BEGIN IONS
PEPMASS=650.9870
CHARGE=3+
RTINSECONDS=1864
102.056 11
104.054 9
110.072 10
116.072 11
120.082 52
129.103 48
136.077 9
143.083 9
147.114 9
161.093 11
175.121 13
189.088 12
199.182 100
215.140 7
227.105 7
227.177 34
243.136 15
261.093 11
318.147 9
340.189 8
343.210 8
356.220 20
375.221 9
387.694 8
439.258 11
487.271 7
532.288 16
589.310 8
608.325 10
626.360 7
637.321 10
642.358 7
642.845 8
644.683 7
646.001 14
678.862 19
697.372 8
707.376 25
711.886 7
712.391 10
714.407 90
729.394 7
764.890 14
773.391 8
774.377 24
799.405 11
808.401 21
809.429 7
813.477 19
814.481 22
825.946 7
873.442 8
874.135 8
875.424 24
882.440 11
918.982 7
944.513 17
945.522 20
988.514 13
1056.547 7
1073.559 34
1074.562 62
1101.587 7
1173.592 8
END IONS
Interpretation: STFSDGPGTLLTHMYPAR, high
Elemental formula: C86H131N23O27S | Monoisotopic mass: 1949.9305 Da | Precursor error: +4.4 ppm | Matched intensity: 30% | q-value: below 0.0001 | From protein: Aspartokinase (DEACI_2486, A0A8S0XXK4) | Neutral mass: 1949.939 Da | Residues whose order the peaks leave open: S1-T2, P7-T9, M14-Y15, P16-A17
Matched peaks: Imm-M (104.054); Imm-H (110.072); Imm-F (120.082); Imm-Y (136.077); a2+ (161.093); y1+ (175.121); b2+ (189.088); b3-H2O+ (318.147); y3+ (343.210); y6++ (387.694); y5+ (637.321); y12++ (678.862); y13++ (707.376); y14++ (764.890); y6+ (774.377); y15-H2O++ (799.405); y15++ (808.401); y16-NH3++ (873.442); y7+ (875.424); y8+ (988.514); y9+ (1101.587)
Likely interfering peptide: LIEMVPELVEK, charge 2, m/z 650.37; its peaks: y1+ (147.114); b2+ (227.177); b3+ (356.220); y6+ (714.407); y7+ (813.477); y8+ (944.513); y9+ (1073.559)

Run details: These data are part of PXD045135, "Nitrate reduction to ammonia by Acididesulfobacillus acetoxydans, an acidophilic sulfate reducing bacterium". The sample was sourced from Acididesulfobacillus acetoxydans. The sample: strain: DSM 29876; material: cells; medium: anoxic basal medium with glycerol and yeast extract; time: mid-exponential phase; treatment: sulfate as electron acceptor (20 mM sulfate). For digestion, trypsin was used. Run on Orbitrap Exploris 480, fragmented with HCD.